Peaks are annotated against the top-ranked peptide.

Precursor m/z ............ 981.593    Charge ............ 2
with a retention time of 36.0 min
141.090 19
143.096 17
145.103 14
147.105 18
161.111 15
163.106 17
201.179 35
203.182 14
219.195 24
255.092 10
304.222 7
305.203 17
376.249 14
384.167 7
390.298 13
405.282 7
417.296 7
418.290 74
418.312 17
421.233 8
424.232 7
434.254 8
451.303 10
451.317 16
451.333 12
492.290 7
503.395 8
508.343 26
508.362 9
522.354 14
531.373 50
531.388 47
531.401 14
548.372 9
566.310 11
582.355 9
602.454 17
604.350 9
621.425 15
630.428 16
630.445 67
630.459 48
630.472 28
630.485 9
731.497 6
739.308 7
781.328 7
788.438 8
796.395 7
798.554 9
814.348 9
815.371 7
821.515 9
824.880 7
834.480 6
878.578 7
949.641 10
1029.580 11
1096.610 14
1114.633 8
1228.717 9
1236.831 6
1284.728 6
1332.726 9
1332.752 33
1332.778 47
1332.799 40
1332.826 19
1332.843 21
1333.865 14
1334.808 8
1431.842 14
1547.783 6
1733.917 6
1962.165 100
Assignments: 451.317 -> y_1, 508.343 -> y_2, 621.425 -> y_3, 878.578 -> y_6, 1332.778 -> y_11, 1431.842 -> y_12, 418.290 -> b_1, 531.388 -> b_2, 630.445 -> b_3, 798.554 -> b_5, 1228.717 -> b_10, 390.298 -> a_1, 503.395 -> a_2, 602.454 -> a_3
Ranking:
1. [iTRAQ8plex]-LLVPASQAGSLIGK[iTRAQ8plex] | low
2. [iTRAQ8plex]-ILVPASQAGSLIGK[iTRAQ8plex] | low
Precursor neutral mass: 1961.171 Da

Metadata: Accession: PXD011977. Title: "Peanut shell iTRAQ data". Sample source (organism): Arachis hypogaea. The digestion used trypsin. Measurements were performed with TripleTOF 5600 as the instrument.